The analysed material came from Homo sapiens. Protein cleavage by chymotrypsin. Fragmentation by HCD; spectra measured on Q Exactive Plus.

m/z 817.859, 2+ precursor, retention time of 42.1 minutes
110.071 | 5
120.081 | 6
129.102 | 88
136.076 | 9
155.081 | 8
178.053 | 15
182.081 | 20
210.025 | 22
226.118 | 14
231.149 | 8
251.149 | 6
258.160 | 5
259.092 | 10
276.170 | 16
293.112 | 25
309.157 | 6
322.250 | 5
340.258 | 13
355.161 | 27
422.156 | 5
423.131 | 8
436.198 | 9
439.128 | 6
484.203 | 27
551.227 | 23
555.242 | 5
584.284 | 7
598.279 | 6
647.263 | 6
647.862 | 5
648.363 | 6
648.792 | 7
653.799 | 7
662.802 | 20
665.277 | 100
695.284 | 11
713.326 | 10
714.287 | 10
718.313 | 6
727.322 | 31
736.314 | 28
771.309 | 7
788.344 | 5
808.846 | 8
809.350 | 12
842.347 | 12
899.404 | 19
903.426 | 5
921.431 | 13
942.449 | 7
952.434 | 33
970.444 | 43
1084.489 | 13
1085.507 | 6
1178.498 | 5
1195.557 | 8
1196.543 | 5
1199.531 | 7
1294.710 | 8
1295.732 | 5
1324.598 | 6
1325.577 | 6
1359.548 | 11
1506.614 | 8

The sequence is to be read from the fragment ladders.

The 2+ precursor ion, m/z 817.859, has neutral mass 1633.703 Da.

Starting from water plus a proton (19.018), the y series reads from the C-terminus:
y1 182.081: +163.063 = Y
y ion 665.277: +483.196 = residues left unassigned
y ion 736.314: +71.037 = A
y ion 921.431: +185.117 = tentatively G + K, order unknown
y ion 1084.489: +163.058 = Y
y ion 1199.531: +115.042 = D
y ion 1359.548: +160.017 = C(+57.02)
y ion 1506.614: +147.066 = F
Gap from the last y ion to MH+: 128.10 = K

b series from the N-terminal end, starting value H+ (1.007):
b2 276.170: +275.163 = tentatively F + K, order unknown
b3 436.198: +160.028 = C(+57.02)
b4 551.227: +115.029 = D
b5 714.287: +163.060 = Y
b6 771.309: +57.022 = G
b7 899.404: +128.095 = K
b8 970.444: +71.040 = A
b ion 1195.557: +225.113 = tentatively P + Q, order unknown
b ion 1324.598: +129.041 = E
Step from the last b ion to MH+ less water: 292.10 = tentatively E + Y, order unknown

The complement of y 182.081 lies 129.04 from b 1324.598: E

What the steps support is KFC[Carbamidomethyl]DYGKA(225.113 Da)EEY; they leave the rest open.

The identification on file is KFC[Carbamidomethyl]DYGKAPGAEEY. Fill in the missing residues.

225.113: PGA, 225.111 by calculation
The whole peptide comes to 1633.708 Da, against 1633.703 measured.

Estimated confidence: 99%
Identified fragments: {"120.081": "imm. F", "136.076": "imm. Y", "155.081": "internal-PG", "182.081": "y1", "226.118": "internal-APG", "258.160": "b2-H2O", "259.092": "internal-EE", "276.170": "b2", "293.112": "y2-H2O", "355.161": "internal-PGAE", "422.156": "y3-H2O", "423.131": "internal-FC[Carbamidomethyl]D", "436.198": "b3", "439.128": "internal-C[Carbamidomethyl]DY", "484.203": "internal-PGAEE", "551.227": "b4", "598.279": "b11(2+)", "647.263": "y6-H2O", "653.799": "b12-H2O(2+)", "662.802": "b12(2+)", "665.277": "y6", "714.287": "b5", "727.322": "b13(2+)", "736.314": "y7", "771.309": "b6", "808.846": "p-H2O(2+)", "809.350": "p-NH3(2+)", "899.404": "b7", "903.426": "y9-H2O", "921.431": "y9", "942.449": "a8", "952.434": "b8-H2O", "970.444": "b8", "1084.489": "y10", "1195.557": "b11", "1199.531": "y11", "1324.598": "b12", "1359.548": "y12", "1506.614": "y13"}